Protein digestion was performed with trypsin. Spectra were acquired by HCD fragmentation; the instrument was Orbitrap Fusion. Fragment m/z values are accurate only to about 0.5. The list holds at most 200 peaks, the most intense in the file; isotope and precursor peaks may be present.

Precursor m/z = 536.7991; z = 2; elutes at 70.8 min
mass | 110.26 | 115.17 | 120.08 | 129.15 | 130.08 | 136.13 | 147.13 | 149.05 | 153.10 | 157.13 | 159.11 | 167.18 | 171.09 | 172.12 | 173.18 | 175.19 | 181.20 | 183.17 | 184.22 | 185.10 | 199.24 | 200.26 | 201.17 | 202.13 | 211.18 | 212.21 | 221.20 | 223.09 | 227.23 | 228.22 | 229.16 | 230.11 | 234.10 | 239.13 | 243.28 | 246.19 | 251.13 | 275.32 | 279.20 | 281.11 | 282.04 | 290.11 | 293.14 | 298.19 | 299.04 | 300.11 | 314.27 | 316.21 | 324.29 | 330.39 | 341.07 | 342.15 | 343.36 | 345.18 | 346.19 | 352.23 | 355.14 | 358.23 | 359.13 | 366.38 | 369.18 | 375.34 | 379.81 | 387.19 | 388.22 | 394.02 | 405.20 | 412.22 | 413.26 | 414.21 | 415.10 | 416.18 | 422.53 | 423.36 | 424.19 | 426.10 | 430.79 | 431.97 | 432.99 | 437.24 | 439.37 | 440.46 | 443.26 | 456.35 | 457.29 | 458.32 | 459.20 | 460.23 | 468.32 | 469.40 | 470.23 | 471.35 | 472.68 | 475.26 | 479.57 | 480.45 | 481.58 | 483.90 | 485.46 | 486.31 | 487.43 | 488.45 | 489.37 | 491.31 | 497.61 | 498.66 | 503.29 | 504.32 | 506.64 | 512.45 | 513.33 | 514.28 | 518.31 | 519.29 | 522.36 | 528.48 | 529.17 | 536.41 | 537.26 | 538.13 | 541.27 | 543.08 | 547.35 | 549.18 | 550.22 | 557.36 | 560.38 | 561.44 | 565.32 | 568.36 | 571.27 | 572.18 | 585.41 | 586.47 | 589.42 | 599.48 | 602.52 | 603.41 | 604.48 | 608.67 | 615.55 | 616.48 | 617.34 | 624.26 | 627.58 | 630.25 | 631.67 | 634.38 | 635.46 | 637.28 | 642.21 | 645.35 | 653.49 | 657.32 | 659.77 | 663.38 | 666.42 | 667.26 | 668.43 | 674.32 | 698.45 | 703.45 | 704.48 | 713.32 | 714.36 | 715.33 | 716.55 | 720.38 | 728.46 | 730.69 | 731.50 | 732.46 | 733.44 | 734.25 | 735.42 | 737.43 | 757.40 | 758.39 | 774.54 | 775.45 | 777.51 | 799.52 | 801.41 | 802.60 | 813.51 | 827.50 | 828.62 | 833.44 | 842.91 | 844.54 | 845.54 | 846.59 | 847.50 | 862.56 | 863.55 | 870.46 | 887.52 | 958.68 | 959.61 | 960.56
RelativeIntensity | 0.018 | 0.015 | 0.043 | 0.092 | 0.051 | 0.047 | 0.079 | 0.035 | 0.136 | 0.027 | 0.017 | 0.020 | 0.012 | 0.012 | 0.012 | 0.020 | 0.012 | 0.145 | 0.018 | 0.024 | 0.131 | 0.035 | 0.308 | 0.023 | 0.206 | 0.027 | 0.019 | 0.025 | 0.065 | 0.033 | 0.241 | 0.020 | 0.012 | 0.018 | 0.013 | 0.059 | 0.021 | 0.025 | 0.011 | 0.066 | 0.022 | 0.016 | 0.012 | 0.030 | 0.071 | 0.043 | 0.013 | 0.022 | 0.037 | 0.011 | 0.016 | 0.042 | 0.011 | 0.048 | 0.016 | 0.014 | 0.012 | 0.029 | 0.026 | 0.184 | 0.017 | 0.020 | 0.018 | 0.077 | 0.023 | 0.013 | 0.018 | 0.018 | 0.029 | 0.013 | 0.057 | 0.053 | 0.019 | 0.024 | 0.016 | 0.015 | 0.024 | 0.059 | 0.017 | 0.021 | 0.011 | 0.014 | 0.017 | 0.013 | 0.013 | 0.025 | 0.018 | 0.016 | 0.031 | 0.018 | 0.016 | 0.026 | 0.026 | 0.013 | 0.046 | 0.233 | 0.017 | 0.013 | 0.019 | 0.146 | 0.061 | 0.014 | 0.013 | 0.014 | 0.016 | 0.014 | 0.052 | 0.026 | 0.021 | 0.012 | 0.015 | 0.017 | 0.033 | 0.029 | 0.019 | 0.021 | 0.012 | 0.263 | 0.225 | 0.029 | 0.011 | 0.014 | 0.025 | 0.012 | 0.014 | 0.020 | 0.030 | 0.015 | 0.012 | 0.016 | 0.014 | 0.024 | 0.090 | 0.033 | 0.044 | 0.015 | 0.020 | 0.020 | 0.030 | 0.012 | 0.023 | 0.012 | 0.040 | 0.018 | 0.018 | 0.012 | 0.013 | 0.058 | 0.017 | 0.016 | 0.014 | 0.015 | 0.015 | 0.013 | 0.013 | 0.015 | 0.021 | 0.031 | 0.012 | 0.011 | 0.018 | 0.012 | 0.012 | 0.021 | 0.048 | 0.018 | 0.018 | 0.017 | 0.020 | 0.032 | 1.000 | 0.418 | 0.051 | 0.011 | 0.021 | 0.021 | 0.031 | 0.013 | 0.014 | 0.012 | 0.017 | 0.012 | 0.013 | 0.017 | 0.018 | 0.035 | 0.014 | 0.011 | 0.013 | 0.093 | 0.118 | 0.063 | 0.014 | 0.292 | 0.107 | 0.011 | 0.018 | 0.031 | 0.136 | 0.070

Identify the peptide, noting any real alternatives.
LPMPAM(+15.99)AVVK
Confidence: secure
Could also be: n/a

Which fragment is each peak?
731.50 y(7) | 732.46 y(7) isotope | 862.56 y(8) | 229.16 y(2)-NH3 | 480.45 y(9)²⁺ | 211.18 b(2) | 366.38 y(7)²⁺ | 183.17 a(2) | 959.61 y(9) | 845.54 y(8)-NH3 | 863.55 y(8) isotope | 844.54 y(8)-H2O | 129.15 y(1)-H2O | 147.13 y(1) | 960.56 y(9) isotope | 846.59 y(8)-NH3 isotope | 246.19 y(2) | 634.38 y(6) | 324.29 b(3)-H2O | 827.50 b(8) | 728.46 b(7) | 635.46 y(6) isotope | 828.62 b(8) isotope

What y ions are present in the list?
y1, y2, y6, y7, y8 and y9.

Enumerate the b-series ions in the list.
b2, b7 and b8.

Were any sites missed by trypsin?
There are none.

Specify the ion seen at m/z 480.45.
The peak at m/z 480.45 belongs to y(9)²⁺, i.e. the last 9 residues (PMPAMAVVK), charge 2+.